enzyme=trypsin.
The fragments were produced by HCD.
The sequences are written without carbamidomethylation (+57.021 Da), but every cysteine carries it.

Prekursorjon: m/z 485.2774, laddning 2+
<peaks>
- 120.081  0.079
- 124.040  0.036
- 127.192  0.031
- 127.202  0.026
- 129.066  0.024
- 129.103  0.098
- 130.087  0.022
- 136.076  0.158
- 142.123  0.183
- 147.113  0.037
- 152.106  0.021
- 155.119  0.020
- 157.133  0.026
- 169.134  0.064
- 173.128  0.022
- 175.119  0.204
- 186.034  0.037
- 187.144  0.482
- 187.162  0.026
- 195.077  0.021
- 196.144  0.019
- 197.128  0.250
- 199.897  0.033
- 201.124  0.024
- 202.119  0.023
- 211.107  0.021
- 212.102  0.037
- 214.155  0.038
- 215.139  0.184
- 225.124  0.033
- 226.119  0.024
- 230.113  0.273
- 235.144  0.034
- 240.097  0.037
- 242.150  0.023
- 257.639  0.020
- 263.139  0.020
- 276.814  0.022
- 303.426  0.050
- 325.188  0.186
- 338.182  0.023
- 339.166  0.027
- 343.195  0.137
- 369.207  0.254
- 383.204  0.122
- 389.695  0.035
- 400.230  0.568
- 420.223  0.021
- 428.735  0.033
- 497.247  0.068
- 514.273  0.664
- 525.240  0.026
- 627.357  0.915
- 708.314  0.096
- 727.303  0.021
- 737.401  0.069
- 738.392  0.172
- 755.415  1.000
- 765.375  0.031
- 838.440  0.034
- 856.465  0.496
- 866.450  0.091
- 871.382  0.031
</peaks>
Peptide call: ITQINPQR - 99%
Calculated monoisotopic mass: 968.5403 Da | Share of listed intensity explained: 75% | Backbone bonds with an ion: 6 of 7
What each peak is: 175.119 y1; 187.144 a2; 197.128 b2-H2O; 202.119 internal TQ-CO; 212.102 internal NP; 214.155 internal QI-CO; 215.139 b2; 226.119 internal PQ; 230.113 internal TQ; 242.150 internal QI; 257.639 y4++; 325.188 b3-H2O; 343.195 b3; 383.204 y3-NH3; 400.230 y3; 420.223 y7-NH3++; 428.735 y7++; 497.247 y4-NH3; 514.273 y4; 627.357 y5; 738.392 y6-NH3; 755.415 y6; 856.465 y7